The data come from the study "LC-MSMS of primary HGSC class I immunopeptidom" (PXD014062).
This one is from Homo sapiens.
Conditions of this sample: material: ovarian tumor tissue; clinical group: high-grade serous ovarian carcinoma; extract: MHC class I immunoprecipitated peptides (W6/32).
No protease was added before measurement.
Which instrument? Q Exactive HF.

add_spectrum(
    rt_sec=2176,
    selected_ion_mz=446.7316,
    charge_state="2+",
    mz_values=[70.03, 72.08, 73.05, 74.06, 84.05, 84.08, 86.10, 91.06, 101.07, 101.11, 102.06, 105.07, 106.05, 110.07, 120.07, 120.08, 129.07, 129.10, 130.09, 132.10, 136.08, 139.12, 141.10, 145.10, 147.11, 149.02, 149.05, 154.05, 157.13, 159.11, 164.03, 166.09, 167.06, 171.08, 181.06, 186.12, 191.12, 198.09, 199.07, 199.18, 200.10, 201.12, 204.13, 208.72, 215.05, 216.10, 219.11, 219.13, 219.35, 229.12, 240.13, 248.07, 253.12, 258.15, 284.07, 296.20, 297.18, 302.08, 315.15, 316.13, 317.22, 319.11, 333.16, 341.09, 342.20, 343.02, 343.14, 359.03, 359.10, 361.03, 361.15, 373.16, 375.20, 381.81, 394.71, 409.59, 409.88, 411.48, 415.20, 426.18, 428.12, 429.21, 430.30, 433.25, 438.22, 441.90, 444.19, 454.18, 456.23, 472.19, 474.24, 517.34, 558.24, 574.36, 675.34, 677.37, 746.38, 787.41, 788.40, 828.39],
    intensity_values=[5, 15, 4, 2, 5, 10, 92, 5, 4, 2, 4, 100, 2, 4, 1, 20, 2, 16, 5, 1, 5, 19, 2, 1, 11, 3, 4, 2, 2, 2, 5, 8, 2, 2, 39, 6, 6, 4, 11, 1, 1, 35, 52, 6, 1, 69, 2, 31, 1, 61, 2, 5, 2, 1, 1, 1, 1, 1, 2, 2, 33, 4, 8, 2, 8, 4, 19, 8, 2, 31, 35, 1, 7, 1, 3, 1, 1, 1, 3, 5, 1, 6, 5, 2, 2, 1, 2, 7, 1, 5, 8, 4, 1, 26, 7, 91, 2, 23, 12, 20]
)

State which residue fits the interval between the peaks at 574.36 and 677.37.
The two peaks differ by 103.01; this matches cysteine (C), residue mass 103.01.

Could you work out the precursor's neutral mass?
By the relation M = (m/z − 1.00728) × 2, M is 891.449 Da.

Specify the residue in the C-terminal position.
That is lysine (K).

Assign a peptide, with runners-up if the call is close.
1. SQCGSLIGK - 0.99

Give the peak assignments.
147.11: y1
204.13: y2
317.22: y3
430.30: y4
517.34: y5
574.36: y6
677.37: y7
216.10: b2
319.11: b3
129.10: y1-H2O
130.09: y1-NH3
186.12: y2-H2O
787.41: y8-H2O
788.40: y8-NH3
198.09: b2-H2O
199.07: b2-NH3
302.08: b3-NH3
359.10: b4-NH3
558.24: b6-H2O
438.22: precursor-NH3^2+
201.12: SL internal
240.13: GSL-H2O internal
248.07: CGS internal
258.15: GSL internal
361.15: CGSL internal
84.05: immonium Q-NH3
84.08: immonium K-NH3
86.10: immonium L/I
101.07: immonium Q
101.11: immonium K

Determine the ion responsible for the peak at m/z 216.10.
m/z 216.10 corresponds to b2, i.e. the first 2 residues (SQ), charge 1+.

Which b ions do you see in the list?
b2 and b3.

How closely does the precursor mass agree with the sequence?
Since the calculated m/z is 446.7315, the error works out to +0.3 ppm.

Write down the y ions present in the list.
y1, y2, y3, y4, y5, y6 and y7.